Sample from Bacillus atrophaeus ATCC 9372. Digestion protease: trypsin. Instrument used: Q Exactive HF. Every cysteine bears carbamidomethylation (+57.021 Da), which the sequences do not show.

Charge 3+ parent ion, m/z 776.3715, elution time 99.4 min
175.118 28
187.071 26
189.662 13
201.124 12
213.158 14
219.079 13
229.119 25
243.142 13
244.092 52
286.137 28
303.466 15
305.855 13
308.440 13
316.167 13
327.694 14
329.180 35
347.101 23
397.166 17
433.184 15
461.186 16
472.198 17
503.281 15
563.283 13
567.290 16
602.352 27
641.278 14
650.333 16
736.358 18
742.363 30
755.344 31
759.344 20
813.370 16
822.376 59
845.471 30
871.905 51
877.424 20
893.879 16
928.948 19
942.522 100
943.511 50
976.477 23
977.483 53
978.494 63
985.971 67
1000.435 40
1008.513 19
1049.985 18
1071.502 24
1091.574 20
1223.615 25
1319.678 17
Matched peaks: 845.471 is y8; 942.522 is y9; 1223.615 is y12; 742.363 is y14++; 822.376 is y15++; 871.905 is y16++; 985.971 is y18++; 187.071 is b2; 244.092 is b3; 472.198 is b5; 813.370 is y15-H2O++; 286.137 is int(GID)
Sequence: GEGIDLVCEMSGHPSAIEQGLK (good)
Mods: only the fixed ones | Chemical formula: C97H159N27O35S2 | Theoretical neutral mass: 2326.0933 Da | Backbone bonds with an ion: 10 of 21 | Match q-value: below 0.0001 | Protein match: L-threonine 3-dehydrogenase (tdh, A0ABM5LWF4) | Position in protein: 235-256 | Organism: Bacillus atrophaeus